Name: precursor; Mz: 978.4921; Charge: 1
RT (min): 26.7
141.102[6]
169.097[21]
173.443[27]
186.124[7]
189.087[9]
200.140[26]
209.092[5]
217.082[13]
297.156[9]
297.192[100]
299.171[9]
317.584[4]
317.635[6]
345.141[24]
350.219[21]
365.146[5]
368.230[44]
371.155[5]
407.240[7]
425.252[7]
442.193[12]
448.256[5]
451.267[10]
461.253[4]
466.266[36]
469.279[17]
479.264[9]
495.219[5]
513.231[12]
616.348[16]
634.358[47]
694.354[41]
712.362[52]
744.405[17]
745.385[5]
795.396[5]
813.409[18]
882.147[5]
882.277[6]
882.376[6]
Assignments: {"466.266": "y4+", "634.358": "y6+", "217.082": "b2+", "345.141": "b3+", "442.193": "b4+", "513.231": "b5+", "712.362": "b7+", "813.409": "b8+", "448.256": "y4-H2O+", "616.348": "y6-H2O+", "744.405": "y7-H2O+", "745.385": "y7-NH3+", "495.219": "b5-H2O+", "694.354": "b7-H2O+", "795.396": "b8-H2O+", "189.087": "a2+", "141.102": "int(PA-CO)", "169.097": "int(PA)", "200.140": "int(AK)", "297.156": "int(QPA)", "297.192": "int(PAK)", "368.230": "int(PAKA)", "425.252": "int(QPAK)", "469.279": "int(PAKAT)"}
Best candidate: SEQPAKATF [0.99]
Modified residues: none
Monoisotopic mass: 977.4818 Da
Error: +3.1 ppm
Bond coverage: 6 of 8
Protein: Nuclear pore complex protein Nup153 (NUP153, P49790)
Position in protein: 1163-1171

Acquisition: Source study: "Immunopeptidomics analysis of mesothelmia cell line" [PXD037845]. Taxonomy: Homo sapiens. These are peptides measured without any protease digest. Data were collected on Orbitrap Fusion.